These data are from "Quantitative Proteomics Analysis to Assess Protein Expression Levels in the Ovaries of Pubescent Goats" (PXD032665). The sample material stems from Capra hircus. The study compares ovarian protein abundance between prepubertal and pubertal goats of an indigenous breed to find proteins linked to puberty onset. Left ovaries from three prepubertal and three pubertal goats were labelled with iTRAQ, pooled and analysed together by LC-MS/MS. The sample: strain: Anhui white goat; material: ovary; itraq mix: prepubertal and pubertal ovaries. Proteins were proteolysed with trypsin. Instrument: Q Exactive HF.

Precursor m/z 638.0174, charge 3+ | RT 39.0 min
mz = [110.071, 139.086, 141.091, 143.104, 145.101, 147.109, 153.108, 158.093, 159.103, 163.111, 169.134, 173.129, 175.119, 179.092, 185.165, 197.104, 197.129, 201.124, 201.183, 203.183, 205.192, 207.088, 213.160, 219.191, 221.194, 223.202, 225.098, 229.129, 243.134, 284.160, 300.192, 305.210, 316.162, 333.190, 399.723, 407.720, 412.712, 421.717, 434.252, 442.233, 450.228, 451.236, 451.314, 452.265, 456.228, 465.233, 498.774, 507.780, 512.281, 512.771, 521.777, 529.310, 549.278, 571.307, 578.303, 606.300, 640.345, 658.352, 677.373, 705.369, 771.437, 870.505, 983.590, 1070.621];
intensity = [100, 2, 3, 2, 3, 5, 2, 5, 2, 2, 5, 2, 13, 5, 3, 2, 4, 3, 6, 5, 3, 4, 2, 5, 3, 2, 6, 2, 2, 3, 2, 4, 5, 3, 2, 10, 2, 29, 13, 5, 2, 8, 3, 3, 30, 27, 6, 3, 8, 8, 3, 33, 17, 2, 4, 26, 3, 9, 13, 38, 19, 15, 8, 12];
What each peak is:
* 175.119 = y_1 +R
* 333.190 = y_3 +SA
* 529.310 = y_5 +PV
* 658.352 = y_6 +E
* 771.437 = y_7 +I
* 870.505 = y_8 +V
* 983.590 = y_9 +L
* 1070.621 = y_10 +S
* 434.252 = b_1 +[+304.2054]-E
* 549.278 = b_2 +N[+0.9840]
* 606.300 = b_3 +G
* 705.369 = b_4 +V
* 421.717 = b_5^2+ +H
* 465.233 = b_6^2+ +S
* 521.777 = b_7^2+ +L
* 571.307 = b_8^2+ +V
* 158.093 = y_1-NH3
* 229.129 = y_2-NH3
* 316.162 = y_3-NH3
* 512.281 = y_5-NH3
* 640.345 = y_6-H2O
* 412.712 = b_5-H2O^2+
* 456.228 = b_6-H2O^2+
* 512.771 = b_7-H2O^2+
* 578.303 = a_3
* 677.373 = a_4
* 169.134 = int PV-CO
* 173.129 = int SL-CO
* 185.165 = int LV-CO
* 197.104 = int HS-CO
* 197.129 = int PV
* 201.124 = int SL
* 207.088 = int HS-H2O
* 213.160 = int LV
* 225.098 = int HS
* 243.134 = int IE
* 284.160 = int PVS
* 300.192 = int SLV
* 110.071 = imm. H
* 305.210 = cleaved tag
Candidates, best first:
1. [+304.2054]-EN[+0.9840]GVHSLVIEPVSAR | firm, 99%
Mods: an iTRAQ 8-plex tag on the N-terminus and deamidation on N2 | Molecular formula: C76[13C]7H138N23[15N]O27 | Matched intensity: 84% | Backbone bonds with an ion: 12 of 14 | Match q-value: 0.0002 | Residues whose order the peaks leave open: P11-V12, S13-A14